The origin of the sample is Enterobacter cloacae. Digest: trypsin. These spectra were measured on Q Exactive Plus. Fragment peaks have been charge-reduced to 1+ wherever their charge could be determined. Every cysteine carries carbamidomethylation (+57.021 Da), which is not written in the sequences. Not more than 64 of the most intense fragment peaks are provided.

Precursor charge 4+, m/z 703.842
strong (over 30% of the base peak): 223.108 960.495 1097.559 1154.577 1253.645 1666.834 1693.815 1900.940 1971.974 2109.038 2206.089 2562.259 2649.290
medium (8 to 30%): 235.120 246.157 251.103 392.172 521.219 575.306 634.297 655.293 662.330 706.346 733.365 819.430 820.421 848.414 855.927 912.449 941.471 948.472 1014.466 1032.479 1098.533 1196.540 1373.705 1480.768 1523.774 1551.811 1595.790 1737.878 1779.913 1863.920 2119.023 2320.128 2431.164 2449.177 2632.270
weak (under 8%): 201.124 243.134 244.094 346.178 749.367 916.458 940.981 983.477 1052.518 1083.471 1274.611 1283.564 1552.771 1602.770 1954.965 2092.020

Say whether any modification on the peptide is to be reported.
None to report.

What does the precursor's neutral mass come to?
The neutral mass is 2811.339 Da, from (m/z − 1.00728) × 4.

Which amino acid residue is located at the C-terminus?
Arginine, i.e. R.

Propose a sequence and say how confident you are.
YSLENPHAYADANLVGHLNVLEGCR (0.99)

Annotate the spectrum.
1154.577 [y10]; 2649.290 [y24]; 2206.089 [y20]; 2562.259 [y23]; 2109.038 [y19]; 1971.974 [y18]; 960.495 [y8]; 1900.940 [y17]; 1253.645 [y11]; 223.108 [a2]; 1097.559 [y9]; 1666.834 [y15]; 2632.270 [y24-NH3]; 2449.177 [y22]; 1737.878 [y16]; 251.103 [b2]; 2431.164 [y22-H2O]; 634.297 [y5]; 1551.811 [y14]; 392.172 [y3]; 1480.768 [y13]; 733.365 [y6]; 235.120 [int(PH)]; 521.219 [y4]; 2320.128 [y21]; 243.134 [int(LE)]; 244.094 [int(EN)]; 983.477 [b18²⁺]; 201.124 [int(SL)]; 1954.965 [y18-NH3]; 346.178 [b3-H2O]; 2092.020 [y19-NH3]

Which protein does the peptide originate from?
NAD-dependent epimerase (DN595_15275, A0AB37VFQ8), residues 90 to 114; number of other genes with the same peptide: 5.